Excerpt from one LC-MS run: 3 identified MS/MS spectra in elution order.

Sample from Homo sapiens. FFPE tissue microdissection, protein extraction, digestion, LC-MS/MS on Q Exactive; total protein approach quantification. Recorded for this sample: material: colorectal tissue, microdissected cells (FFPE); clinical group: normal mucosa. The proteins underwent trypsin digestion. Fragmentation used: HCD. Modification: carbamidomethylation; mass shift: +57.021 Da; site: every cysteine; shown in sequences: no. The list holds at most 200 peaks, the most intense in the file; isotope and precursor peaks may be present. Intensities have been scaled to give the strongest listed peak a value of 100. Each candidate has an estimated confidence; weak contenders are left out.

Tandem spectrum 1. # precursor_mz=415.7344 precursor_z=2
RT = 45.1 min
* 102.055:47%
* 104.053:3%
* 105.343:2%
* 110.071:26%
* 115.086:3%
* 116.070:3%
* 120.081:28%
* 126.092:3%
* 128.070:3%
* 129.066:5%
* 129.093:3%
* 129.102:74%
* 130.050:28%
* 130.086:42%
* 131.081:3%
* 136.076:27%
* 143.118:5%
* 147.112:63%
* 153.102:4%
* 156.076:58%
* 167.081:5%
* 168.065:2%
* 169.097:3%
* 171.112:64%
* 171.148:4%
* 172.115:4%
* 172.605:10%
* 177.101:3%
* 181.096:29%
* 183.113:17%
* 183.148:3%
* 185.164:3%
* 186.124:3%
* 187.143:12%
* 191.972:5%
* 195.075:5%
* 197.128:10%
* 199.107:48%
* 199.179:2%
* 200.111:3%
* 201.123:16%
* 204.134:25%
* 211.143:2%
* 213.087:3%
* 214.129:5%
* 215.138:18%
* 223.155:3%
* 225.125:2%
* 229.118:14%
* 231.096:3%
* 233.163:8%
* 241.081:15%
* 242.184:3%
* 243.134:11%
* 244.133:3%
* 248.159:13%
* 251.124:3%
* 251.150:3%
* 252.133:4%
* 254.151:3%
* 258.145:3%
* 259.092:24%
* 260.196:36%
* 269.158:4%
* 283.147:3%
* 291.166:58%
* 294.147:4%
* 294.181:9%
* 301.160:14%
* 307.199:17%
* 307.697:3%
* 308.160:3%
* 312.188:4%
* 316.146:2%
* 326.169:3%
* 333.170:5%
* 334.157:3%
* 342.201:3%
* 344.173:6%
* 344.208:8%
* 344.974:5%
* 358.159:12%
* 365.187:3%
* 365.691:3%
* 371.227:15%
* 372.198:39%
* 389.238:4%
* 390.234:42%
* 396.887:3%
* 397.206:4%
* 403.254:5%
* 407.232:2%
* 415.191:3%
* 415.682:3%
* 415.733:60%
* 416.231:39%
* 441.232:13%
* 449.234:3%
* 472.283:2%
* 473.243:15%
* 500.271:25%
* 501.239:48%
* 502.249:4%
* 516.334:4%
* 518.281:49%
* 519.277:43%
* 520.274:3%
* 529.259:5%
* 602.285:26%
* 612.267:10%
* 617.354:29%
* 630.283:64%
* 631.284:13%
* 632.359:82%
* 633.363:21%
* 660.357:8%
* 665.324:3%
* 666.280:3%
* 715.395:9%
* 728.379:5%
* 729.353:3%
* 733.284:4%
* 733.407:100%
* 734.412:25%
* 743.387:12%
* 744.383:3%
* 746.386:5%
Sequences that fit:
* PTIEVSGK (almost certain)
Chemical formula: C36H63N9O13 | Cleavages seen: 7 of 7
Explained peaks: immonium E = 102.055 | y(1)-H2O = 129.102 | y(1)-NH3 = 130.086 | y(1) = 147.112 | a(2) = 171.112 | a(2) 13C = 172.115 | b(2)-H2O = 181.096 | y(2)-H2O = 186.124 | b(2) = 199.107 | b(2) 13C = 200.111 | y(2) = 204.134 | y(3) = 291.166 | b(3)-H2O = 294.181 | b(3) = 312.188 | int IEV = 342.201 | y(4) = 390.234 | precursor++ = 415.733 | precursor++ 13C = 416.231 | b(4) = 441.232 | y(5) = 519.277 | y(6) = 632.359 | y(6) 13C = 633.363 | y(7)-H2O = 715.395 | y(7) = 733.407 | y(7) 13C = 734.412

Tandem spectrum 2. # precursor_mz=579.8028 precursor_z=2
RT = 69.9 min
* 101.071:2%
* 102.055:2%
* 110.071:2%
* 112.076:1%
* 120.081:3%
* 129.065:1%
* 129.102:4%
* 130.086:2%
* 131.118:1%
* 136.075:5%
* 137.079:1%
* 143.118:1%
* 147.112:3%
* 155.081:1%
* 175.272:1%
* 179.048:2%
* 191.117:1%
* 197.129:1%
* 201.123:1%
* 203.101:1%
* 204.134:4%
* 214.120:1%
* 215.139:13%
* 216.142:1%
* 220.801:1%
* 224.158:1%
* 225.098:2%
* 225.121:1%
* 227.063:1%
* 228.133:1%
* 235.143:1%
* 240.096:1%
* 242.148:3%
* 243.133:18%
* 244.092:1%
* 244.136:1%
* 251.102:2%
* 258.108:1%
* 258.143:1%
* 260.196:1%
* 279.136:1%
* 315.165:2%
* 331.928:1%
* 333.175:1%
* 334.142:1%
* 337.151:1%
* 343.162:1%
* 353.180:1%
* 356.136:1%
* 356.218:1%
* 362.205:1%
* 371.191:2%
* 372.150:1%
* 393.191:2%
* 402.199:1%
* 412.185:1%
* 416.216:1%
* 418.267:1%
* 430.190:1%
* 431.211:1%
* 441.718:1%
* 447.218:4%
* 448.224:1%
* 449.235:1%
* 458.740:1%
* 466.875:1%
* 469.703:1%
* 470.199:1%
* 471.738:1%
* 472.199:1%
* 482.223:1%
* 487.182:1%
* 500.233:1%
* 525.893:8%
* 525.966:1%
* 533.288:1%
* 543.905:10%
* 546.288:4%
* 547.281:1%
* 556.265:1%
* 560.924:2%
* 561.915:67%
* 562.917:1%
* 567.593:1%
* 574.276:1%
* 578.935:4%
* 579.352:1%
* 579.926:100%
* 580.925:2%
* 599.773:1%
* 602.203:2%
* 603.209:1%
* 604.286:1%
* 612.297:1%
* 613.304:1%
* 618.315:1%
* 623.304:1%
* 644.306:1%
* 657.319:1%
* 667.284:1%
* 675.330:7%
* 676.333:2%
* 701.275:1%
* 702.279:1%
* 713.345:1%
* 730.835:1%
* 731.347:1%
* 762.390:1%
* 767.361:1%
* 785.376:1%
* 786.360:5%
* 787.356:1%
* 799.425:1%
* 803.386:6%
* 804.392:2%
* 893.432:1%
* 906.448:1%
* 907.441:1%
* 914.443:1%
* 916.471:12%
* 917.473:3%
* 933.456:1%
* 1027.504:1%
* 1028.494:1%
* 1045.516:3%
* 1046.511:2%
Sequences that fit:
* IEIQEVNEGK (almost certain)
Chemical formula: C49H83N13O19 | Cleavages seen: 9 of 9
Explained peaks: immonium Q = 101.071 | immonium E = 102.055 | y(1)-H2O = 129.102 | y(1)-NH3 = 130.086 | y(1) = 147.112 | y(2) = 204.134 | int VN = 214.120 | a(2) = 215.139 | a(2) 13C = 216.142 | b(2)-H2O = 225.121 | int QE-H2O = 240.096 | int IQ = 242.148 | b(2) = 243.133 | int NE = 244.092 | b(2) 13C = 244.136 | int QE = 258.108 | y(3)-H2O = 315.165 | y(3) = 333.175 | int EVN = 343.162 | int EIQ-H2O = 353.180 | b(3) = 356.218 | int EIQ = 371.191 | y(7)-H2O++ = 393.191 | y(7)++ = 402.199 | y(4)-NH3 = 430.190 | y(4) = 447.218 | y(4) 13C = 448.224 | y(8)++ = 458.740 | int EVNE = 472.199 | int EIQE = 500.233 | y(5) = 546.288 | y(6)-H2O = 657.319 | y(6) = 675.330 | y(6) 13C = 676.333 | y(7)-H2O = 785.376 | y(7)-NH3 = 786.360 | y(7) = 803.386 | y(7) 13C = 804.392 | y(8) = 916.471 | y(8) 13C = 917.473 | y(9)-H2O = 1027.504 | y(9)-NH3 = 1028.494 | y(9) = 1045.516 | y(9) 13C = 1046.511

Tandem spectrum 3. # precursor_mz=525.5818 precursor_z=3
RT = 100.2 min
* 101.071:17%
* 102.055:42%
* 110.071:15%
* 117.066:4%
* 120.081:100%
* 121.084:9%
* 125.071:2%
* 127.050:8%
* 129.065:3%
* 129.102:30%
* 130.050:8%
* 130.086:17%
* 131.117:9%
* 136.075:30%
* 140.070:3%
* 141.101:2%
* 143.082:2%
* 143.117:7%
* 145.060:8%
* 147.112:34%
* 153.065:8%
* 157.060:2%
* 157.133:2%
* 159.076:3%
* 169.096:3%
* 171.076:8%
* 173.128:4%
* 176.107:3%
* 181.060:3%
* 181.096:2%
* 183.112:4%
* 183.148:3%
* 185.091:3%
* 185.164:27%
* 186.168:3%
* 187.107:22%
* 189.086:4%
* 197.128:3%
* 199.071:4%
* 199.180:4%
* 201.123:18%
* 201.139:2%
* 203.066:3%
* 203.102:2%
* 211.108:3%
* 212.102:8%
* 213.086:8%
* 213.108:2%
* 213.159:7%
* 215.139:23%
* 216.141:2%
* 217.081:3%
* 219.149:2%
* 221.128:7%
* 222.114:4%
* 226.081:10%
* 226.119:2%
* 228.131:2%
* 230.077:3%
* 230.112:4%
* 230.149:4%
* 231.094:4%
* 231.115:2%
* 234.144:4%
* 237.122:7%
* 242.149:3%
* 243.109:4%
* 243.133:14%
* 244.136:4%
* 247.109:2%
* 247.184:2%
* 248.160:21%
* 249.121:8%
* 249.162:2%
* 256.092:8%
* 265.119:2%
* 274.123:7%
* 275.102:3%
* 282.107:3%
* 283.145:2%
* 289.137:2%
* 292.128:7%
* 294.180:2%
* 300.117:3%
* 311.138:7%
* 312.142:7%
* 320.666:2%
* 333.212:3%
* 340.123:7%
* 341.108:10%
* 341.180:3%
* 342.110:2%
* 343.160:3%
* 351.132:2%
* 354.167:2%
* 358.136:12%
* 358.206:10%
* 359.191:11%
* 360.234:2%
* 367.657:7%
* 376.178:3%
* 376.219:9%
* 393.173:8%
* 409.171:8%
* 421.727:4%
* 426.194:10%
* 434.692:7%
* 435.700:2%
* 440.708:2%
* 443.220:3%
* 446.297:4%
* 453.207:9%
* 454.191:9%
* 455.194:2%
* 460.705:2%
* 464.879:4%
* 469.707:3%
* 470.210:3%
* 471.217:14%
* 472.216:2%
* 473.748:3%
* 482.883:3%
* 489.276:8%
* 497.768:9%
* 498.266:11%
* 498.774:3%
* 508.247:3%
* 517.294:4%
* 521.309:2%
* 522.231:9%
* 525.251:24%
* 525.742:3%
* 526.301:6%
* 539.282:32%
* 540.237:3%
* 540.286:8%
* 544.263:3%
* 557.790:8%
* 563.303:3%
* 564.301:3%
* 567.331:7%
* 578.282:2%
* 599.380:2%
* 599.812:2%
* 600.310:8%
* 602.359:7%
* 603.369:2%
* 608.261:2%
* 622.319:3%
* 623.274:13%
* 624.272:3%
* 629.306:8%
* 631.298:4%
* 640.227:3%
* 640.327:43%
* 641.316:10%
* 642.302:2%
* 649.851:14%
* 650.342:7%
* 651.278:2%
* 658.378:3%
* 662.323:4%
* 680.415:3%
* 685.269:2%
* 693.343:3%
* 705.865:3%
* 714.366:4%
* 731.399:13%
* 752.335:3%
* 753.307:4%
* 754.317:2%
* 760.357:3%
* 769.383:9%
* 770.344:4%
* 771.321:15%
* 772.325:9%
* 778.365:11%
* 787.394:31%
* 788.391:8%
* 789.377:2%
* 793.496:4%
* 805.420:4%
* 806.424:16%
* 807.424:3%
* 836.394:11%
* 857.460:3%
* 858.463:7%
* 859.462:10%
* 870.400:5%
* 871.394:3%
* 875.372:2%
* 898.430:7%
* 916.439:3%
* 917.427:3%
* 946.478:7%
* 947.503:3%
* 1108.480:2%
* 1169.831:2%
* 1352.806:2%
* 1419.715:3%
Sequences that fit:
* QNDISTEFTYQTK (almost certain)
Chemical formula: C68H103N17O26 | Cleavages seen: 10 of 12
Explained peaks: a(1) = 101.071 | immonium E = 102.055 | immonium F = 120.081 | immonium F 13C = 121.084 | y(1)-H2O = 129.102 | y(1)-NH3 = 130.086 | immonium Y = 136.075 | y(1) = 147.112 | int ST-H2O = 171.076 | int IS-CO = 173.128 | int IS-H2O = 183.112 | int ST = 189.086 | int IS = 201.123 | int QT-H2O = 212.102 | int QT-H2O 13C = 213.108 | int FT-CO = 221.128 | b(2)-NH3 = 226.081 | int ND = 230.077 | int QT = 230.112 | y(2)-H2O = 230.149 | int FT-H2O = 231.115 | int TY-CO = 237.122 | b(2) = 243.109 | int TY-H2O = 247.109 | y(2) = 248.160 | int FT = 249.121 | y(2) 13C = 249.162 | int TY = 265.119 | int YQ = 292.128 | y(5)++ = 320.666 | b(3)-H2O = 340.123 | b(3)-NH3 = 341.108 | b(3)-NH3 13C = 342.110 | int NDI = 343.160 | b(3) = 358.136 | y(3)-H2O = 358.206 | y(3)-NH3 = 359.191 | y(3) = 376.219 | b(4)-H2O = 453.207 | b(4)-NH3 = 454.191 | b(4)-NH3 13C = 455.194 | b(4) = 471.217 | b(4) 13C = 472.216 | y(4) = 539.282 | b(5)-H2O = 540.237 | y(4) 13C = 540.286 | y(5)-H2O = 622.319 | y(5) = 640.327 | y(6)-H2O = 769.383 | b(7)-NH3 = 771.321 | b(7)-NH3 13C = 772.325 | y(6) = 787.394 | y(6) 13C = 788.391 | y(7)-H2O = 898.430 | y(7) = 916.439